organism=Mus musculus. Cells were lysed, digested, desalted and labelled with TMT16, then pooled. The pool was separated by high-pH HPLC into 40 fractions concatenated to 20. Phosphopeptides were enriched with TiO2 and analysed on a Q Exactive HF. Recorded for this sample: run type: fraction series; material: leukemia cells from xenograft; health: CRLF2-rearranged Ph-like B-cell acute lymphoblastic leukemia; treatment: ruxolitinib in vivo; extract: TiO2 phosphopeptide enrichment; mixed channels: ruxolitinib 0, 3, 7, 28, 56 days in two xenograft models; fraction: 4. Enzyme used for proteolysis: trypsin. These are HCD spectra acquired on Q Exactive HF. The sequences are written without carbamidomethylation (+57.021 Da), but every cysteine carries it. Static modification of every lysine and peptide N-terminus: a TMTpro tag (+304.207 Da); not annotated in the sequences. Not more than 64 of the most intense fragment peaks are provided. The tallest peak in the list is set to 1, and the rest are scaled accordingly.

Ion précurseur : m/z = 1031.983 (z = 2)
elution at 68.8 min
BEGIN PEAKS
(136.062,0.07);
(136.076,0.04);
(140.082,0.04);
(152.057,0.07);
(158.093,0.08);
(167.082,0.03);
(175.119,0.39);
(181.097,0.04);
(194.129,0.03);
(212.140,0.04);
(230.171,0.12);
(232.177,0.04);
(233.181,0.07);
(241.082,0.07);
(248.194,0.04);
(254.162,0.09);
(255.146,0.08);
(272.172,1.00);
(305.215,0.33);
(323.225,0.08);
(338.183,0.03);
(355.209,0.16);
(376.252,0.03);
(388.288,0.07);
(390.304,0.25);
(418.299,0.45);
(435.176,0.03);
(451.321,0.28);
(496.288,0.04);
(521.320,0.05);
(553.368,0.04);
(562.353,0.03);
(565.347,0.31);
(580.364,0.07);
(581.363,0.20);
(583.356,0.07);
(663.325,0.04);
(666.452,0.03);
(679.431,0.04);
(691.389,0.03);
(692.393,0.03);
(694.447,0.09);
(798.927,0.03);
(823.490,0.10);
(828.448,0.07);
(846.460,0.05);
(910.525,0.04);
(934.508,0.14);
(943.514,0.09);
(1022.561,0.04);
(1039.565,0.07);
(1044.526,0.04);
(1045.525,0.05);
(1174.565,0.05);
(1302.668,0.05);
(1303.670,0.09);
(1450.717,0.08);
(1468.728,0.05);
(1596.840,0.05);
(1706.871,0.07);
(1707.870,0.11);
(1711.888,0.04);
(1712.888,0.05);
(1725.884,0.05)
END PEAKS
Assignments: 175.119 = y1, 272.172 = y2, 663.325 = y5, 418.299 = b1, 581.363 = b2, 694.447 = b3, 823.490 = b4, 910.525 = b5, 1039.565 = b6, 158.093 = y1-NH3, 254.162 = y2-H2O, 255.146 = y2-NH3, 355.209 = y3-H3PO4, 435.176 = y3-H2O, 565.347 = y5-H3PO4, 1302.668 = b9-H3PO4, 390.304 = a1, 553.368 = a2, 666.452 = a3, 136.076 = immonium Y, 305.215 = tag ion
Best match: IYLESEHGS[Phospho]PLT[Phospho]PR
Match probability: 98%
Monoisotopic mass: 2061.9498 Da; Protein: BCL11 transcription factor A (Bcl11a, Q9QYE3); Location: 197-210; Species: Mus musculus; Measured neutral mass: 2061.951 Da; Order taken from the database: H7-S9, P10-T12